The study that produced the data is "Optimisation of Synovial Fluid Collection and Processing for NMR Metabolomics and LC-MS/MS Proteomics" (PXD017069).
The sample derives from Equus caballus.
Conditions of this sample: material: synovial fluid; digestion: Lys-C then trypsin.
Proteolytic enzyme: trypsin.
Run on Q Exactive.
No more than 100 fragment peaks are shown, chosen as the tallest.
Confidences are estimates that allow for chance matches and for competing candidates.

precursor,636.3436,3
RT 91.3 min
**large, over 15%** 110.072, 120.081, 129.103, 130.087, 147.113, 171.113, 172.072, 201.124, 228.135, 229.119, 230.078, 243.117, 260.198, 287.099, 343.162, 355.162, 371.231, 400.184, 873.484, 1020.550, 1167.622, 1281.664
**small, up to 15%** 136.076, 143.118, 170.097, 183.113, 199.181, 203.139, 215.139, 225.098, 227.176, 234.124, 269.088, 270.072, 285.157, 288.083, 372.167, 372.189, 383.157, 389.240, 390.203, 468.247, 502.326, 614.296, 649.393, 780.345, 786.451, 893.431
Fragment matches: 120.081 Imm-F, 129.103 y1-H2O, 287.099 GND internal, 147.113 y1, 260.198 y2, 130.087 y1-NH3, 171.113 b2, 110.072 Imm-H, 400.184 b4, 1281.664 y10, 1020.550 y8, 201.124 DL-CO internal, 228.135 LN internal, 873.484 y7, 343.162 NDL internal, 1167.622 y9, 229.119 DL internal, 230.078 ND internal, 172.072 GN internal, 371.231 y3-H2O, 786.451 y6, 372.167 FSH internal, 143.118 a2, 199.181 LL-CO internal, 389.240 y3, 649.393 y5, 225.098 SH internal, 502.326 y4, 372.189 a4, 285.157 b3, 390.203 FIE internal, 227.176 LL internal, 383.157 b4-NH3
Assignment: IGNDLLNFFSHFIELK
P(correct): 99%
Modifications: none; Molecular formula: C91H135N21O24; Explained intensity: 72%; Taxon: Equus caballus; Measured neutral mass: 1906.009 Da